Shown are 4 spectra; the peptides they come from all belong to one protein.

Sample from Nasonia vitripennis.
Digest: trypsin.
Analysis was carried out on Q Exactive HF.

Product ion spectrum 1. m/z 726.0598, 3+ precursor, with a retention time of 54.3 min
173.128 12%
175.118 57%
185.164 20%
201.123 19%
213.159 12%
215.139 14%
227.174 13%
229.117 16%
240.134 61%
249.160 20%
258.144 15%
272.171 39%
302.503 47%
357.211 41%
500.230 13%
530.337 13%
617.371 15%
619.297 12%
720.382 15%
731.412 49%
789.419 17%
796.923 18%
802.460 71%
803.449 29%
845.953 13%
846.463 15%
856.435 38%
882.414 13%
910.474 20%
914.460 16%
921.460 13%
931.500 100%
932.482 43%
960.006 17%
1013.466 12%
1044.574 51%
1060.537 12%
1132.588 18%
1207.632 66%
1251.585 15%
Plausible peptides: {"EKVEVGDVIYIEANSGAVKR": "secure"}
Matched peaks: y1 175.118; internal-VI-CO 185.164; internal-VE-CO 201.123; internal-VI 213.159; internal-VE 229.117; b2-H2O 240.134; b2 258.144; b3 357.211; y5 530.337; y6 617.371; parent-NH3+++ 720.382; y7 731.412; y8 802.460; y16++ 845.953; b8 856.435; y17++ 910.474; y9-NH3 914.460; y9 931.500; y18++ 960.006; y10 1044.574; b10 1132.588; y11 1207.632

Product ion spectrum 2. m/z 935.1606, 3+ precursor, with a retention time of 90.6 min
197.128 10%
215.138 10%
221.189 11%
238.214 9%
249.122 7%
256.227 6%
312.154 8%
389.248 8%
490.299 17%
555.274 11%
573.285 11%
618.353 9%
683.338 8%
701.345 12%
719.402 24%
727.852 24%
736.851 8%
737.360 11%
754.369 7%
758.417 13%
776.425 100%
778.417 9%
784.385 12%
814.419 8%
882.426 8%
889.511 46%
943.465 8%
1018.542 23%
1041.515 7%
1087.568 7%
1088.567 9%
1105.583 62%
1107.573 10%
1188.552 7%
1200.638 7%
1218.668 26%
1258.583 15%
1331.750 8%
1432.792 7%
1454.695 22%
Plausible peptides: {"ATTEGLQLEDEALTLLSELGTQTTLR": "secure"}
Matched peaks: internal-LT-H2O 197.128; internal-LT 215.138; y3 389.248; y4 490.299; b6-H2O 555.274; b6 573.285; y5 618.353; b7-H2O 683.338; b7 701.345; y6 719.402; y7-H2O 758.417; y7 776.425; b8 814.419; y8 889.511; b9 943.465; y9 1018.542; y10-H2O 1087.568; y10-NH3 1088.567; y10 1105.583; y20-NH3++ 1107.573; y11-H2O 1200.638; y11 1218.668; b12 1258.583; y12 1331.750; y13 1432.792; b14-H2O 1454.695

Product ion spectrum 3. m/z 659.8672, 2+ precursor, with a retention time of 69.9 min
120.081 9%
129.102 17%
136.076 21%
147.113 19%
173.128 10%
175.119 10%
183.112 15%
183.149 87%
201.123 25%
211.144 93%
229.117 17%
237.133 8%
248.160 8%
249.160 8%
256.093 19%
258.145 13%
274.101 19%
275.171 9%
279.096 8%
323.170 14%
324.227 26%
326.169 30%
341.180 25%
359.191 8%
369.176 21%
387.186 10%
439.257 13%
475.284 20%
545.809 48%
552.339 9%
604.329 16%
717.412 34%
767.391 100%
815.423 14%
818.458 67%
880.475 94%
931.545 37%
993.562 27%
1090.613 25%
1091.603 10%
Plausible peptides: {"LDPLIYESLQK": "secure"}
Matched peaks: y1-H2O 129.102; imm Y 136.076; y1 147.113; internal-PL-CO 183.149; a2 201.123; internal-PL 211.144; b2 229.117; y2-NH3 258.145; y2 275.171; internal-PLI 324.227; b3 326.169; b4 439.257; y4 475.284; y9++ 545.809; b5 552.339; y5 604.329; y6 767.391; y7 880.475; y8 993.562; y9 1090.613

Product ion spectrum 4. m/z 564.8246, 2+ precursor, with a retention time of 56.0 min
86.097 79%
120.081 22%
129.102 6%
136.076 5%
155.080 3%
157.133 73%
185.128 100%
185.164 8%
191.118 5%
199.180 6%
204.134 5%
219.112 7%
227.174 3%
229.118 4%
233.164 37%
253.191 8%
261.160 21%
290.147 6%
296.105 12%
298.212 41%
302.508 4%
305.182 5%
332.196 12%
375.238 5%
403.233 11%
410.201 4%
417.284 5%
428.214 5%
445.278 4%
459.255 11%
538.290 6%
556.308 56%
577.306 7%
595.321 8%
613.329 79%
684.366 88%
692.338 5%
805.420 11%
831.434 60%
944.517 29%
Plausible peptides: {"AILFAGPPGTGK": "secure"}
Matched peaks: imm L/I 86.097; imm F 120.081; y1-H2O 129.102; internal-GP 155.080; a2 157.133; b2 185.128; internal-FA-CO 191.118; internal-IL-CO 199.180; y2 204.134; internal-FA 219.112; internal-IL 227.174; internal-LF-CO 233.164; internal-LF 261.160; b3 298.212; y3 305.182; internal-LFA 332.196; internal-PPGTG 410.201; a4 417.284; b4 445.278; y5 459.255; y6 556.308; y7-H2O 595.321; y7 613.329; y8 684.366; y9 831.434; y10 944.517

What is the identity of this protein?
RuvB-like helicase (A0A7M7QZV2).

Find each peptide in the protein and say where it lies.
AILFAGPPGTGK (65-76), LDPLIYESLQK (172-182), EKVEVGDVIYIEANSGAVKR (183-202), ATTEGLQLEDEALTLLSELGTQTTLR (379-404).

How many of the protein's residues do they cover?
Coverage = 69/456 residues = 15%.